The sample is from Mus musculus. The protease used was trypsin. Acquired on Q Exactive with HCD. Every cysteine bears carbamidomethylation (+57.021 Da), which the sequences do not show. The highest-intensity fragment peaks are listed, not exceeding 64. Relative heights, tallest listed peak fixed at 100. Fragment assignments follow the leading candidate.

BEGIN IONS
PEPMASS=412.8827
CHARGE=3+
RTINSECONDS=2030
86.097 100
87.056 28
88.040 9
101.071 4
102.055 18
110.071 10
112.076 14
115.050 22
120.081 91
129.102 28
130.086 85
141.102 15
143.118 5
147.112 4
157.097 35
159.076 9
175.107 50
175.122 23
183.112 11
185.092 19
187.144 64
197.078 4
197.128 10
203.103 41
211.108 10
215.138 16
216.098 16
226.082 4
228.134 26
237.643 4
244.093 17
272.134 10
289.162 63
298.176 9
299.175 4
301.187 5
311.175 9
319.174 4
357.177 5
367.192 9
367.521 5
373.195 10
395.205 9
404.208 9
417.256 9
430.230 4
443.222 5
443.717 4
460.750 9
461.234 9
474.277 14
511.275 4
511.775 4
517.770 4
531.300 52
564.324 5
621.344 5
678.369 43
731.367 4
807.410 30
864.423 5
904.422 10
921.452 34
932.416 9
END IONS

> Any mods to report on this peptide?
Yes, this peptide has a diglycine remnant of ubiquitin on K7.

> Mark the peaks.
86.097 is Imm-L/I, 87.056 is Imm-N, 102.055 is Imm-E, 120.081 is Imm-F, 175.107 is a2, 175.122 is y1, 185.092 is b2-H2O, 187.144 is internal TL-CO, 197.128 is internal TL-H2O, 203.103 is b2, 215.138 is internal TL, 216.098 is internal NE-CO, 226.082 is internal NE-H2O, 228.134 is internal LN, 244.093 is internal NE, 272.134 is y2-NH3, 289.162 is y2, 298.176 is b3-H2O, 357.177 is internal LNE, 395.205 is y5-H2O²⁺, 404.208 is y5²⁺, 430.230 is b4, 461.234 is y6²⁺, 517.770 is y7²⁺, 531.300 is y3, 678.369 is y4, 807.410 is y5, 904.422 is y6-NH3, 921.452 is y6

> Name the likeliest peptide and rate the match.
1) TTLNEFK[GG]NR (high)

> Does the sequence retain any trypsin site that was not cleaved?
Zero.

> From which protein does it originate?
Serine/threonine-protein kinase RIO3 (Riok3, Q9DBU3), residues 294 to 302.

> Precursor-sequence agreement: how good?
Calculation gives m/z 412.8826, hence an error of +0.3 ppm.

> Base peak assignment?
Ion: Imm-L/I. m/z: 86.097. Corresponds to the immonium ion of leucine or isoleucine.